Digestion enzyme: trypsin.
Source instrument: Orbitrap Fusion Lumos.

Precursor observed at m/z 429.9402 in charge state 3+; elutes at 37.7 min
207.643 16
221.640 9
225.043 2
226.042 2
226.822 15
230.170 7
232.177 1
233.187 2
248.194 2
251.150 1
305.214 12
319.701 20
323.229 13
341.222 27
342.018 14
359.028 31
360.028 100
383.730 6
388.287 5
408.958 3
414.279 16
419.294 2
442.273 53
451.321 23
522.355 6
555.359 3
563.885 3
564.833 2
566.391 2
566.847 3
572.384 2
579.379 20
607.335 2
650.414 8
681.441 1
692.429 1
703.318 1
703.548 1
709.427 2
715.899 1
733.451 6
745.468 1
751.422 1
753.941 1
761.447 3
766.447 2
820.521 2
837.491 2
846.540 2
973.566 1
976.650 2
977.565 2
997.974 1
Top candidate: [TMTpro]-HIT[Dehydrated]AGAK[TMTpro] (90%)
Modifications: a TMTpro tag on the N-terminus, dehydration on T3 and a TMTpro tag on K7
Theoretical neutral mass: 1286.7956 Da
Error: +2.5 ppm
Intensity explained: 41%
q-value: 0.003
Measured neutral mass: 1286.799 Da
Fragment matches:
| m/z | ion |
|---|---|
| 451.321 | y1+ |
| 522.355 | y2+ |
| 579.379 | y3+ |
| 650.414 | y4+ |
| 733.451 | y5+ |
| 846.540 | y6+ |
| 442.273 | b1+ |
| 221.640 | b1++ |
| 555.359 | b2+ |
| 319.701 | b3++ |
| 709.427 | b4+ |
| 766.447 | b5+ |
| 383.730 | b5++ |
| 837.491 | b6+ |
| 414.279 | a1+ |
| 681.441 | a4+ |
| 305.214 | intact tag |